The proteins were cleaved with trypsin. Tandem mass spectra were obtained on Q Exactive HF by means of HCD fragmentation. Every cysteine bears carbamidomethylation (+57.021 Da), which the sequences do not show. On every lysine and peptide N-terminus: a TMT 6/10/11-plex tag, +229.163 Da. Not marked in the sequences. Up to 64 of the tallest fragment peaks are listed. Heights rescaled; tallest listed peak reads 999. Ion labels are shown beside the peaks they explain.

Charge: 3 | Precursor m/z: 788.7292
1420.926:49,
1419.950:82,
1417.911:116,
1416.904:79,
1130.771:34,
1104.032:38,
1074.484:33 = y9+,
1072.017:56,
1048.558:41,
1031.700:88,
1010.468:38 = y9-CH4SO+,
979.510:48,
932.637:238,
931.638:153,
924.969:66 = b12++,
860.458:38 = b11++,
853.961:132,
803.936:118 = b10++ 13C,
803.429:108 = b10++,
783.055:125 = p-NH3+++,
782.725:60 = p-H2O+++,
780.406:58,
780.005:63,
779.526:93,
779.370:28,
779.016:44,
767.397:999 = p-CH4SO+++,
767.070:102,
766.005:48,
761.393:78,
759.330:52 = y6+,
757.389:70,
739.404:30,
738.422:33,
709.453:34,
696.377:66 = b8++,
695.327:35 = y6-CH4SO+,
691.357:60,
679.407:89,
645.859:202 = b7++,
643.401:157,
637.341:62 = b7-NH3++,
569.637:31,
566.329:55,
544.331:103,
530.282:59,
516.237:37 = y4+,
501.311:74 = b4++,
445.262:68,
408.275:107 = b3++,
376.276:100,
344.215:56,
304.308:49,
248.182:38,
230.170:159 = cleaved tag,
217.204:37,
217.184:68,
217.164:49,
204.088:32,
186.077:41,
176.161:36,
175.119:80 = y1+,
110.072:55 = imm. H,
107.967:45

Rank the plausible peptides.
KVEWSSDTVDNEHM[Oxidation]GR
ID confidence: 0.99

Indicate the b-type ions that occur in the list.
b3, b4, b7, b8, b10, b11 and b12.

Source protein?
E3 ubiquitin-protein ligase PPP1R11 (Ppp1r11, Q6MFY6), residues 41 to 56.

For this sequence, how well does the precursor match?
Taking 788.7267 as the calculated m/z, the error equals +3.2 ppm.